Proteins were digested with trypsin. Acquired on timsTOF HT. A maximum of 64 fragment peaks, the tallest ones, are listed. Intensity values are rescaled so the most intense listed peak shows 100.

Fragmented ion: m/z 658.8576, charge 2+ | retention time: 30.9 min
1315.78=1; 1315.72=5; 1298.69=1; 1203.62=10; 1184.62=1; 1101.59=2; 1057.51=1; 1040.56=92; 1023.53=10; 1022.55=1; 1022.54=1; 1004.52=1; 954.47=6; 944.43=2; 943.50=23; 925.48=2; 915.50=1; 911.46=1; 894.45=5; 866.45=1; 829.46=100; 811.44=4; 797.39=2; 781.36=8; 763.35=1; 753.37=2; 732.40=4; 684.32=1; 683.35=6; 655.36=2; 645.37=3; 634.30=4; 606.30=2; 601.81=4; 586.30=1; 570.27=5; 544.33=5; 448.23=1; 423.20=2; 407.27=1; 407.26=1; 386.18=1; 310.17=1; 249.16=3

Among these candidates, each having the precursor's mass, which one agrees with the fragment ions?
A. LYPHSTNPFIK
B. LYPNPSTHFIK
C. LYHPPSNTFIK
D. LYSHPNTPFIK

(B)
How many b and y ions match? 5 for A, 9 for B, 4 for C and 4 for D.

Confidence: 0.99
Annotation: a2+ at 249.16 | THF internal at 386.18 | y3+ at 407.26 | PSTH internal at 423.20 | y4+ at 544.33 | PSTHF internal at 570.27 | PNPSTH internal at 634.30 | y5+ at 645.37 | PSTHFI internal at 683.35 | y6+ at 732.40 | y7-H2O+ at 811.44 | y7+ at 829.46 | y8+ at 943.50 | y9-H2O+ at 1022.54 | y9-NH3+ at 1023.53 | y9+ at 1040.56 | b9+ at 1057.51 | y10+ at 1203.62